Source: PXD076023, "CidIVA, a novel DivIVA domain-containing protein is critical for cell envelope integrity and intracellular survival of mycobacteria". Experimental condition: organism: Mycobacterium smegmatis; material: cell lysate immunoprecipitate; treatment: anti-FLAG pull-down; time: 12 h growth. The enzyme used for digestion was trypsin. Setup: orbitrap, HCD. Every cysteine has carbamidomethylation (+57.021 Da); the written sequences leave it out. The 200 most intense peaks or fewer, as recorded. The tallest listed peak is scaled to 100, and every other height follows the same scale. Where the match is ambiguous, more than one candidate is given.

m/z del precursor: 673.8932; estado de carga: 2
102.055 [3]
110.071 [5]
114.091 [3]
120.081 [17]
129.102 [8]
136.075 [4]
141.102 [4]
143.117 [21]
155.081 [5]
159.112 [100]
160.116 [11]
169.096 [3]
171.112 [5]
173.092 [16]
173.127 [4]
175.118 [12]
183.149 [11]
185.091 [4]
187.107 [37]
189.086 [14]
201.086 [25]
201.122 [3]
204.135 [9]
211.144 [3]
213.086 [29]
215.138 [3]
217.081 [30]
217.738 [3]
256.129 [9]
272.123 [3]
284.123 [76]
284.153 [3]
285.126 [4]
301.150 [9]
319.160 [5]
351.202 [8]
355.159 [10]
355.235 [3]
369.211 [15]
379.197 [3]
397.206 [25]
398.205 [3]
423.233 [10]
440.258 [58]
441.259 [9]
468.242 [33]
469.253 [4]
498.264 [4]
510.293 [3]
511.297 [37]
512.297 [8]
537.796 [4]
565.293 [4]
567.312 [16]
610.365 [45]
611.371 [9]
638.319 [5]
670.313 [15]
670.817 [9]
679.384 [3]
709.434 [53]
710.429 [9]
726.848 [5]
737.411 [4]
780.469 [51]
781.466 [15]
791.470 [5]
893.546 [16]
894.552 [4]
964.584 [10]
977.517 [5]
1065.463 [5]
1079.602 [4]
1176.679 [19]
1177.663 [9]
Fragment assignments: 175.118 -> y1 +R, 440.258 -> y4 +PPA, 511.297 -> y5 +A, 610.365 -> y6 +V, 709.434 -> y7 +V, 780.469 -> y8 +A, 893.546 -> y9 +L, 964.584 -> y10 +A, 1176.679 -> y12 +PD, 171.112 -> b2 +AV, 567.312 -> b6, 737.411 -> b8 +AV, 423.233 -> y4-NH3, 143.117 -> a2, 284.123 -> int. PDA, 355.235 -> int. ALAV, 397.206 -> int. PDAL, 468.242 -> int. PDALA, 285.126 -> int. PDA iso1, 441.259 -> y4 iso1, 512.297 -> y5 iso1, 611.371 -> y6 iso1, 781.466 -> y8 iso1, 894.552 -> y9 iso1
Candidates:
1. AVPDALAVVAPPAR 99%
PTMs: none
Elemental formula: C61H103N17O17
Monoisotopic mass: 1345.7718 Da
Explained intensity: 51%
Backbone bonds with an ion: 9 of 13
Neutral mass: 1345.772 Da
Residues whose order the peaks leave open: A1-V2, P3-D4, P11-A13